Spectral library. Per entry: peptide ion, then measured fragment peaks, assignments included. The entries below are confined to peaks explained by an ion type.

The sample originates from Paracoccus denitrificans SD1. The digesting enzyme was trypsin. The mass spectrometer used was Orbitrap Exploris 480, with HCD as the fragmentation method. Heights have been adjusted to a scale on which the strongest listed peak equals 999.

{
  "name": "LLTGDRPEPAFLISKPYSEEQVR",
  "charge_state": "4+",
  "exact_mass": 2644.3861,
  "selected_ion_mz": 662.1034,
  "peaks": [[199.180, 463, "a2+"], [216.134, 254, "internal SK"], [227.175, 177, "b2+"], [504.243, 123, "y8++"], [531.291, 29, "y4+"], [568.292, 74, "y9++"], [590.313, 31, "b11-H2O++"], [611.808, 70, "y10++"], [668.349, 58, "y11++"], [668.851, 60, "y11++ 13C"], [724.891, 40, "y12++"], [725.395, 47, "y12++ 13C"], [747.365, 84, "y6+"], [773.398, 54, "y20+++"], [773.730, 87, "y20+++ 13C"], [798.424, 57, "y13++"], [807.080, 404, "y21+++"], [844.777, 78, "y22+++"], [882.468, 60, "b8+"], [910.427, 81, "y7+"], [1007.478, 999, "y8+"], [1050.550, 45, "b10+"], [1135.572, 57, "y9+"], [1169.635, 56, "a11+"], [1197.627, 201, "b11+"], [1222.607, 151, "y10+"], [1335.696, 42, "y11+"]]
}
Probability: 99%

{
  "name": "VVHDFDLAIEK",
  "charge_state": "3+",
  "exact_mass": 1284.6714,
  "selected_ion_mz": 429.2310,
  "peaks": [[102.055, 106, "imm E"], [110.072, 435, "imm H"], [120.081, 533, "imm F"], [129.102, 389, "y1-H2O+"], [130.086, 312, "y1-NH3+"], [147.113, 726, "y1+"], [157.133, 361, "internal LA-CO"], [171.149, 141, "a2+"], [185.128, 343, "internal LA"], [215.139, 353, "internal IE-CO"], [226.119, 86, "b4++"], [230.642, 96, "y4++"], [237.135, 144, "internal VH"], [243.134, 178, "internal IE"], [253.092, 285, "internal HD"], [258.145, 737, "y2-H2O+"], [276.155, 708, "y2+"], [298.212, 83, "internal LAI"], [314.172, 105, "internal AIE"], [336.203, 268, "b3+"], [352.162, 80, "internal VHD"], [357.166, 219, "b6++"], [389.239, 628, "y3+"], [451.230, 296, "b4+"], [460.276, 999, "y4+"], [515.188, 582, "internal HDFD"], [544.275, 132, "y9++"], [573.361, 288, "y5+"], [598.294, 134, "b5+"], [713.324, 984, "b6+"], [826.409, 192, "b7+"]]
}
Probability: 99%